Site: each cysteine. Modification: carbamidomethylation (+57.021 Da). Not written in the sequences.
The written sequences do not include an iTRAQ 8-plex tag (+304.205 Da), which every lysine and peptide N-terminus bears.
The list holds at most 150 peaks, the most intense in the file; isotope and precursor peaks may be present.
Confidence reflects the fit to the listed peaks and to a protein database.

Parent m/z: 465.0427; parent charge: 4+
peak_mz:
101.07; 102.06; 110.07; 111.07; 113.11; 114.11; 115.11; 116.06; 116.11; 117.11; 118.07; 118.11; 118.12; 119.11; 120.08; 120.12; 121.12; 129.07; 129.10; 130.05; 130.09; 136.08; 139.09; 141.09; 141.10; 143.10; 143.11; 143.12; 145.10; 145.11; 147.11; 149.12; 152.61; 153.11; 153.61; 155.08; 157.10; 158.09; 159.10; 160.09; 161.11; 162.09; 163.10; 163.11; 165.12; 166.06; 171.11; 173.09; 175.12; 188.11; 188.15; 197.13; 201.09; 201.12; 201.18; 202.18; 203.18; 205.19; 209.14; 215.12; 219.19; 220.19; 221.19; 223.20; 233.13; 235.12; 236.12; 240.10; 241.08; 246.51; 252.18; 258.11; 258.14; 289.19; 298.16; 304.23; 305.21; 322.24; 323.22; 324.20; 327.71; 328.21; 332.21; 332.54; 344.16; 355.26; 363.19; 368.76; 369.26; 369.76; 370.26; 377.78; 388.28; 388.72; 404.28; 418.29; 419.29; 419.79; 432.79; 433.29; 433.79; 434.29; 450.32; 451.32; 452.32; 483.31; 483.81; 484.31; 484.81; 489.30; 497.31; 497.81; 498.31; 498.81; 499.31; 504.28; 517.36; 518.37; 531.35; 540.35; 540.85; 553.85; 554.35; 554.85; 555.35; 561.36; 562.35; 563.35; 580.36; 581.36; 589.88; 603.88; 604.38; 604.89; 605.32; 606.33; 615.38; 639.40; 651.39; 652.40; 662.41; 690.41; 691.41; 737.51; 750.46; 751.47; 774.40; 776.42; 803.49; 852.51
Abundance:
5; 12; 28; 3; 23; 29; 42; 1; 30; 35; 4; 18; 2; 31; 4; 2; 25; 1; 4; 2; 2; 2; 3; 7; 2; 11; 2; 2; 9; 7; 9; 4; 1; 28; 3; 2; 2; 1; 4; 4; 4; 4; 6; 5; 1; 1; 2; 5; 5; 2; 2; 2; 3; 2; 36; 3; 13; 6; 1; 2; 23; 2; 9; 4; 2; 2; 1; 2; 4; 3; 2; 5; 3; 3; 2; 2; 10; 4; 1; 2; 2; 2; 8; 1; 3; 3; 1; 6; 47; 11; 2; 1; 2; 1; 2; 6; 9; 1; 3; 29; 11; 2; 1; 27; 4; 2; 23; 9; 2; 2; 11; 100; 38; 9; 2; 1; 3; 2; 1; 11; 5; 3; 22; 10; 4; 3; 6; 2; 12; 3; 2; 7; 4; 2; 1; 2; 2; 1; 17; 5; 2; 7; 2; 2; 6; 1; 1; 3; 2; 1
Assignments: 451.32 y_1 +K | 580.36 y_2 +E | 651.39 y_3 +A | 750.46 y_4 +V | 737.51 b_1 +K | 369.26 b_1++ | 433.29 b_2++ +Q | 497.81 b_3++ +E | 554.35 b_4++ +I | 603.88 b_5++ +V | 639.40 b_6++ +A | 562.35 y_2-H2O | 489.30 b_3-NH3++ | 101.07 imm Q | 102.06 imm E | 305.21 whole tag | 113.11 reporter | 114.11 reporter | 115.11 reporter | 116.11 reporter | 117.11 reporter | 118.11 reporter | 118.12 reporter | 119.11 reporter | 120.12 reporter | 121.12 reporter | 369.76 b_1++ iso1 | 370.26 b_1++ iso2 | 433.79 b_2++ iso1 | 434.29 b_2++ iso2 | 452.32 y_1 iso1 | 498.31 b_3++ iso1 | 498.81 b_3++ iso2 | 499.31 b_3++ iso3 | 554.85 b_4++ iso1 | 555.35 b_4++ iso2 | 563.35 y_2-H2O iso1 | 581.36 y_2 iso1 | 604.38 b_5++ iso1 | 604.89 b_5++ iso2 | 652.40 y_3 iso1 | 751.47 y_4 iso1
Best candidate: KQEIVAEK
Estimated probability: 0.99
Formula: C62[13C]21H145N20[15N]3O23; Precursor mass error: -4.4 ppm; Cleavages seen: 7 of 7; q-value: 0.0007; Protein match: Coronin-1C (CORO1C, Q9ULV4); Taxon: Homo sapiens; Order taken from the database: none

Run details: The sample derives from Homo sapiens. The sample: material: uterosacral ligament connective tissue. The peptides come from proteins digested with trypsin. These spectra were measured on Q Exactive.